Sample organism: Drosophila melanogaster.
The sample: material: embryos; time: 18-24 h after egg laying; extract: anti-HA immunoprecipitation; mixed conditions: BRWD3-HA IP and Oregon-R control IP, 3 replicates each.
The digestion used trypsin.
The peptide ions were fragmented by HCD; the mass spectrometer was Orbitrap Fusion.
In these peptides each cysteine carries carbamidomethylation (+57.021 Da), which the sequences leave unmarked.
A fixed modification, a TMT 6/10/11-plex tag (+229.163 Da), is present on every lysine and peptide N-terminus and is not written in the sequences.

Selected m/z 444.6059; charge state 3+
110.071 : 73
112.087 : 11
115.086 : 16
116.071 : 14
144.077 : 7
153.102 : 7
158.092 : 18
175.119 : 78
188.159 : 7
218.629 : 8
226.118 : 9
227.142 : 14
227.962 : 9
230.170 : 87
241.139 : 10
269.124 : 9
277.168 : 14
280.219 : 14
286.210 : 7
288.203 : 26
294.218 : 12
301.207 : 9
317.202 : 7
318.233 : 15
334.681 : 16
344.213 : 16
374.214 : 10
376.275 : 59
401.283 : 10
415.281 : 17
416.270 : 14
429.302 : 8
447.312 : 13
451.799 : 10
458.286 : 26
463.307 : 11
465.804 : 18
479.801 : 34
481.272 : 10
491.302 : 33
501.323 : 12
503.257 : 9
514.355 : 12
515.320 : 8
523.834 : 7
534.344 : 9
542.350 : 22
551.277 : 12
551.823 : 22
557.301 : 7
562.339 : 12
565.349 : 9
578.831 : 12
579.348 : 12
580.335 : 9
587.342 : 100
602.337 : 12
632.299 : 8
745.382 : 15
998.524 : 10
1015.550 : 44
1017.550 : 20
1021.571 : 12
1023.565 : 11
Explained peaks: 112.087 [imm. R-NH3]; 158.092 [y1-NH3]; 175.119 [y1]; 230.170 [tag ion]; 294.218 [b1^2+]; 374.214 [y3]; 415.281 [b3^2+]; 479.801 [b4^2+]; 503.257 [y4]; 515.320 [b5^2+]; 579.348 [b6^2+]; 632.299 [y5]; 745.382 [y6]
Best match: KIEEAQR
Probability correct: 99%
Mods: only the fixed ones
Bond coverage: 6 of 6
Protein: Arginine and glutamate-rich protein 1 (Arglu1, Q9VL63)
Neutral mass: 1330.796 Da